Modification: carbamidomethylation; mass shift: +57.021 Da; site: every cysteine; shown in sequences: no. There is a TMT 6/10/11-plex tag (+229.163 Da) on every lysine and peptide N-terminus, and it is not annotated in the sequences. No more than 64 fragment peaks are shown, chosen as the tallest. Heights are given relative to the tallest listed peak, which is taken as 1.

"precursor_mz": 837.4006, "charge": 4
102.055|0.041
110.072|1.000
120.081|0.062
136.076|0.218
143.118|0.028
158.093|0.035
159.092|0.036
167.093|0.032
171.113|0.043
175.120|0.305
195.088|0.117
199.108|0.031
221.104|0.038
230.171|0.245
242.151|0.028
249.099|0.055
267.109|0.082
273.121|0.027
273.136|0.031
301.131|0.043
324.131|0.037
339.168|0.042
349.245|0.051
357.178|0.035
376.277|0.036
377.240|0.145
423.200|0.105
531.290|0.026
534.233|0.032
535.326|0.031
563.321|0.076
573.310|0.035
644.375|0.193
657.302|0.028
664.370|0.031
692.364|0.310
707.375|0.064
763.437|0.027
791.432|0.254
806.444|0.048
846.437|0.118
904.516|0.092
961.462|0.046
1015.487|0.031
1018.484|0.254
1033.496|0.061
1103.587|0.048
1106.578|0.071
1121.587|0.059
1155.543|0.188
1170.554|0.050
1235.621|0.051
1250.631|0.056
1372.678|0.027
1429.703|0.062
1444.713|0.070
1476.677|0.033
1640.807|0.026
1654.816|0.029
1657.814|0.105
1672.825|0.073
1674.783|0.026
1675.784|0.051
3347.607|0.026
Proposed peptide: FWEVISDEHGIDPTGTYHGDSDLQ(+0.98)LER (85%)
Monoisotopic mass: 3345.5629 Da
Cleavages seen: 12 of 26
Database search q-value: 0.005
Residues whose order the peaks leave open: S6-D7, I11-D12, P13-Y17, H18-E26
Annotation: 102.055 (immonium E); 110.072 (immonium H); 120.081 (immonium F); 136.076 (immonium Y); 143.118 (internal GI-CO); 158.093 (y(1)-NH3); 159.092 (immonium W); 167.093 (internal HG-CO); 171.113 (internal GI); 175.120 (y(1)); 195.088 (internal HG); 199.108 (internal PT); 230.171 (tag ion); 249.099 (internal EH-H2O); 267.109 (internal EH); 273.136 (internal YH-CO); 301.131 (internal YH); 324.131 (internal EHG); 349.245 (a(1)); 357.178 (internal PTGT); 377.240 (b(1)); 423.200 (internal HGID); 535.326 (a(2)); 563.321 (b(2)); 657.302 (internal PTGTYH); 664.370 (a(3)); 692.364 (b(3)); 763.437 (a(4)); 791.432 (b(4)); 904.516 (b(5)); 1106.578 (b(7)); 1170.554 (y(10)); 1235.621 (b(8)); 1372.678 (b(9)); 1429.703 (b(10)); 1476.677 (y(26)-H2O++); 1657.814 (b(12))

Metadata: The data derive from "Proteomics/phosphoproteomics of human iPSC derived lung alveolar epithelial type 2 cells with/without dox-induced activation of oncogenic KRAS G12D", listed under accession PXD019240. Sample organism: Homo sapiens. Sample details: strain: iPSC line with NKX2-1 GFP and SFTPC tdTomato reporters; material: iPSC-derived alveolar epithelial type 2 cells; genotype: doxycycline-inducible KRAS G12D in AAVS1; extract: whole proteome; tmt mix: doxycycline vs vehicle. The proteins were cleaved with trypsin. The instrument was Q Exactive HF-X. Where isotope peaks gave a fragment's charge, it was converted to its singly charged m/z.